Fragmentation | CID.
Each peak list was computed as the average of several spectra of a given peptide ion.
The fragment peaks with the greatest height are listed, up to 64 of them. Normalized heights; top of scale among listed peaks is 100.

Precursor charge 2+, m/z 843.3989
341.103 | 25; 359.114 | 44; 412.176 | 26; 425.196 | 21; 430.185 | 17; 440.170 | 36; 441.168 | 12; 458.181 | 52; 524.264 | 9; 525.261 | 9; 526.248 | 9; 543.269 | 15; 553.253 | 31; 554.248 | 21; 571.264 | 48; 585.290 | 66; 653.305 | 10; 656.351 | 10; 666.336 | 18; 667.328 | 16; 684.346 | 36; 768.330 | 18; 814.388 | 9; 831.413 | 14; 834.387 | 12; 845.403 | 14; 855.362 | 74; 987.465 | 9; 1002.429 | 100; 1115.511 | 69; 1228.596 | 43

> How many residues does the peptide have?
14 residues long.

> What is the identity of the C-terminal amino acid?
K, that is, lysine.

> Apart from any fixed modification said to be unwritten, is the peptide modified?
None.

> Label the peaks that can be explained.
[(1002.429, "y8"), (855.362, "y7"), (1115.511, "y9"), (458.181, "b4"), (571.264, "b5"), (359.114, "b3"), (1228.596, "y10"), (684.346, "b6"), (440.170, "b4-H2O"), (553.253, "b5-H2O"), (341.103, "b3-H2O"), (425.196, "y3"), (554.248, "b5-H2O M+1"), (666.336, "b6-H2O"), (768.330, "y6"), (430.185, "a4"), (667.328, "b6-H2O M+1"), (543.269, "a5"), (831.413, "b7"), (441.168, "b4-H2O M+1"), (834.387, "parent-H2O^2"), (653.305, "y5"), (656.351, "a6"), (814.388, "b7-NH3"), (524.264, "y4")]

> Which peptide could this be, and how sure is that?
1. ENDVLLFSDEVYDK [99%]